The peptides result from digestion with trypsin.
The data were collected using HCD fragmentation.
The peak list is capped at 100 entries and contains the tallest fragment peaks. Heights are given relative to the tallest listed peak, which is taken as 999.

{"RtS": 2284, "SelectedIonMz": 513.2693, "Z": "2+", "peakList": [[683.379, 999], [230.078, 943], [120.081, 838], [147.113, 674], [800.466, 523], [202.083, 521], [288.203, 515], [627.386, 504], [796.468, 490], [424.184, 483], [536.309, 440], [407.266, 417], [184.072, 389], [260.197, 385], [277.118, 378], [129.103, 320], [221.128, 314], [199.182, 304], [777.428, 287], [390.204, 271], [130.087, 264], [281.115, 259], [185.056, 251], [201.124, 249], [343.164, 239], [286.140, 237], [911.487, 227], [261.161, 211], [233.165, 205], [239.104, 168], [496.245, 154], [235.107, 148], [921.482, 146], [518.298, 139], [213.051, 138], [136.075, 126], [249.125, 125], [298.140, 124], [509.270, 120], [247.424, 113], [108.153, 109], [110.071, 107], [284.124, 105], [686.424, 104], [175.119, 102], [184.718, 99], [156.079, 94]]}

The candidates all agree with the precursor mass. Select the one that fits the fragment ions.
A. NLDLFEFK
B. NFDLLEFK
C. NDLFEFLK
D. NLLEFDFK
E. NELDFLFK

NDLFEFLK, listed as C. b and y ions that find a matching peak: 4 for A, 3 for B, 9 for C, 3 for D and 3 for E.

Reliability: 0.99
Marked peaks:
- y(5), 683.379
- b(2), 230.078
- immonium F, 120.081
- y(1), 147.113
- a(2), 202.083
- y(6), 796.468
- int. FEF, 424.184
- y(4), 536.309
- y(3), 407.266
- y(2), 260.197
- int. FE, 277.118
- y(1)-H2O, 129.103
- int. LFE, 390.204
- y(1)-NH3, 130.087
- b(3), 343.164
- y(7), 911.487
- int. LF, 261.161
- int. LF-CO, 233.165
- y(4)-H2O, 518.298
- b(2)-NH3, 213.051
- int. FE-CO, 249.125